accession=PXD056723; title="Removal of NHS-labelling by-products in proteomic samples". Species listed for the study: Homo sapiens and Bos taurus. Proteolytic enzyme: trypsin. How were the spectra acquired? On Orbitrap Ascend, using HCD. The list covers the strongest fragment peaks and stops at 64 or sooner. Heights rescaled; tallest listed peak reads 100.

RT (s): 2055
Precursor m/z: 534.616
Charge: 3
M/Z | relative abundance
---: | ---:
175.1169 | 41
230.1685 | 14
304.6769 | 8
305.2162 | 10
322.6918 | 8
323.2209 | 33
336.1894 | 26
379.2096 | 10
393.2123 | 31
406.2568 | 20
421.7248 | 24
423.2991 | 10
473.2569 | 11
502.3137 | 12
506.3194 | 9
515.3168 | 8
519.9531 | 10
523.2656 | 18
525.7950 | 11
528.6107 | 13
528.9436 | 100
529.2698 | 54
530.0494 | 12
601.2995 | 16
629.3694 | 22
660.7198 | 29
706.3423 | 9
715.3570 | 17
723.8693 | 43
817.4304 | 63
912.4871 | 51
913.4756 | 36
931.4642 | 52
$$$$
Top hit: [TMTpro]-TQHNGMNNIIR [firm]
Calculated monoisotopic mass: 1600.8428 Da; Explained intensity: 51%; Backbone bonds with an ion: 8 of 10; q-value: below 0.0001; Precursor neutral mass: 1600.826 Da
Marked peaks: 175.12 (y1), 336.19 (b3(2+)), 393.21 (b4(2+)), 406.26 (b1), 421.72 (b5(2+)), 506.32 (a2), 515.32 (y4), 528.61 (precursor-18(3+)), 528.94 (precursor-17(3+)), 601.30 (b8(2+)), 629.37 (y5), 817.43 (y7), 931.46 (y8)